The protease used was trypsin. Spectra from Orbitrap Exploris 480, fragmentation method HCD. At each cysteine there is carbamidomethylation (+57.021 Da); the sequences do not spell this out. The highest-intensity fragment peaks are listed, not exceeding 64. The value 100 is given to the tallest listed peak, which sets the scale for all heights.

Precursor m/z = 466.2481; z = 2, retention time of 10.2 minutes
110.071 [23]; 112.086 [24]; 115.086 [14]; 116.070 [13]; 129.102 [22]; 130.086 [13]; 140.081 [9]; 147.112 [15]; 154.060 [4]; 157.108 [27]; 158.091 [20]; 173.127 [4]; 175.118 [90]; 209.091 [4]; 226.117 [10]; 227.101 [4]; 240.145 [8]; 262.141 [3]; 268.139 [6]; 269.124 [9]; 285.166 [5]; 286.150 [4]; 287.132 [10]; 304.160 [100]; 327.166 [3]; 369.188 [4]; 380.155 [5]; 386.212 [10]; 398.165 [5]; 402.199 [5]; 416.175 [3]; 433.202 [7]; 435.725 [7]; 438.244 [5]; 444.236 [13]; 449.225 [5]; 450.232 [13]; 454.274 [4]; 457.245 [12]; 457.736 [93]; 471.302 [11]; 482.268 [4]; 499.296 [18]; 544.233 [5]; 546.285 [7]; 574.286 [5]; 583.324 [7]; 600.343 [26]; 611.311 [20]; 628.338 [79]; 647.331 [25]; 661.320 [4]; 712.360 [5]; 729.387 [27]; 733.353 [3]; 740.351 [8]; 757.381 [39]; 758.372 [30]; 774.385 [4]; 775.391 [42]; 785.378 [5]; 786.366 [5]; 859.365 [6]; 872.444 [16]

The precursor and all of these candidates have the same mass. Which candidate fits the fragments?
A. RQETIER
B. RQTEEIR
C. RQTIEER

Option C, RQTIEER.

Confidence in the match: 0.99
Interpreted peaks:
- y2, 304.160
- p-NH3²⁺, 457.736
- y1, 175.118
- b5, 628.338
- y6, 775.391
- b6, 757.381
- y1-H2O, 157.108
- a6, 729.387
- a5, 600.343
- y5, 647.331
- immonium R-NH3, 112.086
- b5-NH3, 611.311
- y1-NH3, 158.091
- b4, 499.296
- p-H2O²⁺, 457.245
- a4, 471.302
- b3, 386.212
- y2-NH3, 287.132
- b6-NH3, 740.351
- y4, 546.285
- y3, 433.202
- b2-NH3, 268.139
- b2, 285.166
- b4-NH3, 482.268
- y2-H2O, 286.150
- b3-NH3, 369.188
- y3-NH3, 416.175